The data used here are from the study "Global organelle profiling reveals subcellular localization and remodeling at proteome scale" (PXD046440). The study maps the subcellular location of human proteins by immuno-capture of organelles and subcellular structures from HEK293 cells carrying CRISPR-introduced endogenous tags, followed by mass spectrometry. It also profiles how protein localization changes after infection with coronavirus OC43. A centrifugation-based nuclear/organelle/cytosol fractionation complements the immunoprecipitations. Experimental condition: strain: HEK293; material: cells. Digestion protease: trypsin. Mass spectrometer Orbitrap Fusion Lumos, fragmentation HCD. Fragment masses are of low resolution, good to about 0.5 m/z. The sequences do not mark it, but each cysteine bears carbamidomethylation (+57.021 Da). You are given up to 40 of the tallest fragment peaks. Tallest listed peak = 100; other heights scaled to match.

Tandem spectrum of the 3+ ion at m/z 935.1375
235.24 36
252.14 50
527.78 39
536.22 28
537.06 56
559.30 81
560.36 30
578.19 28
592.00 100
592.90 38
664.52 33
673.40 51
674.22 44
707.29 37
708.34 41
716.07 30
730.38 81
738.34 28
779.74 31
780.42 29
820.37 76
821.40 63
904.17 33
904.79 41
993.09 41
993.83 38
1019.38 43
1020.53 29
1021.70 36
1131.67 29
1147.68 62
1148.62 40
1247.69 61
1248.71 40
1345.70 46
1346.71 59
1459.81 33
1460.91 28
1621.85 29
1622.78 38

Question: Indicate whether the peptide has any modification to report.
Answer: The answer is no.

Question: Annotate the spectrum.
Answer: 252.14 b2, 527.78 b10^2, 537.06 b5, 559.30 y5, 560.36 y5 M+1, 592.00 b11^2, 664.52 b12-H2O^2 or y12-H2O^2, 673.40 y12^2 or b12^2, 707.29 b7, 779.74 b14^2, 820.37 b8, 904.17 y8, 1019.38 y9, 1020.53 y9 M+1, 1147.68 y10, 1148.62 y10 M+1, 1345.70 y12 or b12, 1621.85 y14

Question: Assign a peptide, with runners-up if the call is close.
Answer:
#1 HNGIDGLIPHQYIVVQDTEDGVVER, secure

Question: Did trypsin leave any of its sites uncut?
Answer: The peptide contains none.